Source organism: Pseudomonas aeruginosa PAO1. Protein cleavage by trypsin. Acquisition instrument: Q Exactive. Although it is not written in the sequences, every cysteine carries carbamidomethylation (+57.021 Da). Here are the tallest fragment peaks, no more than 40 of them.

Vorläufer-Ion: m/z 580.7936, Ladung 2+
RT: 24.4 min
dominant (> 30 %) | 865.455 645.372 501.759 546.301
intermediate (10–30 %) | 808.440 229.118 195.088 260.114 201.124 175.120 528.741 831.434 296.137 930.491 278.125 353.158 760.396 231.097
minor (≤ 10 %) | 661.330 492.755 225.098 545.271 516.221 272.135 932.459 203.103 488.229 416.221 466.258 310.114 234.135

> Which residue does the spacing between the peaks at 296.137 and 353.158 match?
The step is 57.021; glycine (G) has residue mass 57.021 and matches it.

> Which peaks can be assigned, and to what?
175.120 is y1 +R; 546.301 is y5; 645.372 is y6 +V; 808.440 is y7 +Y; 865.455 is y8 +G; 501.759 is y9++ +H; 545.271 is y10++ +S; 296.137 is b3 +ASH; 353.158 is b4 +G; 516.221 is b5 +Y; 272.135 is y2-NH3; 492.755 is y9-H2O++; 278.125 is b3-H2O; 488.229 is a5; 195.088 is int. HG; 201.124 is int. TV; 225.098 is int. SH

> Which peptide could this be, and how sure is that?
ASHGYVGTVNR (99%)

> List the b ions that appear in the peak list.
b3, b4 and b5.

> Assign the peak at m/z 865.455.
m/z 865.455 is assigned as y8, that is, the last 8 residues (GYVGTVNR), charge 1+.

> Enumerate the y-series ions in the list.
y1, y5, y6, y7, y8, y9 and y10.